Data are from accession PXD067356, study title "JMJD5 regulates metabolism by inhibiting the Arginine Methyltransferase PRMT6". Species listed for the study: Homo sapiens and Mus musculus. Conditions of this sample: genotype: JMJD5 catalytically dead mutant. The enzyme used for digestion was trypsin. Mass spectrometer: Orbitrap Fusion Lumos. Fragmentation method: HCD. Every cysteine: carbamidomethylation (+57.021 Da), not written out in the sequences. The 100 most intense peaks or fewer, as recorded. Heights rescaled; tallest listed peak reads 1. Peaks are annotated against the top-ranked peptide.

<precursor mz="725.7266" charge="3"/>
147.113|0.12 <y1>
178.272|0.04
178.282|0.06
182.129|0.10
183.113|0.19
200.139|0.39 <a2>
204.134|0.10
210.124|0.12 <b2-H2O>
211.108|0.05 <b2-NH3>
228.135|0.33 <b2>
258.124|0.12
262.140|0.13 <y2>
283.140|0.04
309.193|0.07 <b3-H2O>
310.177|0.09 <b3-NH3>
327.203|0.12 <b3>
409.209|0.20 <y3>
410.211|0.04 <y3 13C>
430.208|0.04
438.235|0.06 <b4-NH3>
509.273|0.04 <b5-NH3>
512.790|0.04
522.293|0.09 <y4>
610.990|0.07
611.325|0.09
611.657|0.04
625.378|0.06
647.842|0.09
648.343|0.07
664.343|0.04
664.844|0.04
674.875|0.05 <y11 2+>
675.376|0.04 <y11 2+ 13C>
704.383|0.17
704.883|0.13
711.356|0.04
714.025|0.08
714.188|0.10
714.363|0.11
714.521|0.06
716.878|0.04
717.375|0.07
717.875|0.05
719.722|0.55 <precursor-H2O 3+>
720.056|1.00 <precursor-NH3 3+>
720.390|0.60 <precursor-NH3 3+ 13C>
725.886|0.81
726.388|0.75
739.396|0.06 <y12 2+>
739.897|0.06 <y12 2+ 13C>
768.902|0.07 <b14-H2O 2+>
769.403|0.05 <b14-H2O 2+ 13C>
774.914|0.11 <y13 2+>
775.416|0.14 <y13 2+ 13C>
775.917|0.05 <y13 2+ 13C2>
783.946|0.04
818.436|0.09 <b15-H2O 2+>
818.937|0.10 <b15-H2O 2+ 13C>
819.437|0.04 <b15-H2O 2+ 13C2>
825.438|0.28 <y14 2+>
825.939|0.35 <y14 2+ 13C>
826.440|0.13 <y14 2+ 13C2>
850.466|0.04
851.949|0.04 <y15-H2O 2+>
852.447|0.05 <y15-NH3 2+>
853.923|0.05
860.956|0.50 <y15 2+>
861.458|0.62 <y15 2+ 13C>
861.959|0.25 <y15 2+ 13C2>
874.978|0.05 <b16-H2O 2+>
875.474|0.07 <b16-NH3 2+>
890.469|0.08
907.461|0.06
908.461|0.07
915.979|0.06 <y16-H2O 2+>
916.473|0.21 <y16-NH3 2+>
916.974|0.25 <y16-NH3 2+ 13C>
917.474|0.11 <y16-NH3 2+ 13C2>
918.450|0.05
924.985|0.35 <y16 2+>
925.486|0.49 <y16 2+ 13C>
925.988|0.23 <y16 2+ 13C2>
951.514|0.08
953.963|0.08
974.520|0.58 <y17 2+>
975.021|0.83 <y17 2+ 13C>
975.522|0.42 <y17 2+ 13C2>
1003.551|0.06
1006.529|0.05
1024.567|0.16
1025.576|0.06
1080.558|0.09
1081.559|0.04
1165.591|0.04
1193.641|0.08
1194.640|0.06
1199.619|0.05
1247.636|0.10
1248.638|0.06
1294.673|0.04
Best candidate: QVVQATAEQMRLAQVIFDK, 0.99
Formula: C95H159N27O29S | Theoretical neutral mass: 2174.1518 Da | Observed mass: 2174.158 Da